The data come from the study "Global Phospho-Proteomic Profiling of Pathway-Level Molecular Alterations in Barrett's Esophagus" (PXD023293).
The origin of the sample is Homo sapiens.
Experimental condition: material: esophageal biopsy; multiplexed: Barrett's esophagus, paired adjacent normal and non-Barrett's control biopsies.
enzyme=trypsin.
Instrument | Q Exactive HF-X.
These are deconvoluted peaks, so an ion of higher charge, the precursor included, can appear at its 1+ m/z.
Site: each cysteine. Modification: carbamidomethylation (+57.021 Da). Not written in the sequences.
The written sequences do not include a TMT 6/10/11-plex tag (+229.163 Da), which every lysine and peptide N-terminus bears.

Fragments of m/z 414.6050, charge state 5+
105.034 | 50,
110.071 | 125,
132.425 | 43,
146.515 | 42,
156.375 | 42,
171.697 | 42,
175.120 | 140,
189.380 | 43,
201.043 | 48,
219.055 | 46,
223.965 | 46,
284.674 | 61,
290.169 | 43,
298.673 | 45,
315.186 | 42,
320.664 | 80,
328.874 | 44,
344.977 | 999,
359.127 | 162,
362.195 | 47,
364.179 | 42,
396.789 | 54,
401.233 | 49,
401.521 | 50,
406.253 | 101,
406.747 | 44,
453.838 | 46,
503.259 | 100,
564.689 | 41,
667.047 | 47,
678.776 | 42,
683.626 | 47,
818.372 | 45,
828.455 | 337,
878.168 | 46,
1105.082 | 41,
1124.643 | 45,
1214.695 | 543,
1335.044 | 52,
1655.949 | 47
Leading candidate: HTQTSSGGQAASSHEQAR [highly likely]
Modifications: only the fixed ones; Chemical formula: C79[13C]4H134N29[15N]O32; Theoretical neutral mass: 2067.9885 Da; Precursor error: +0.1 ppm; Explained intensity: 13%; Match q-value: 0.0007
Identified fragments: 110.071 (H immonium), 175.120 (y1), 298.673 (b3++), 320.664 (y5++), 364.179 (y6++), 503.259 (y4)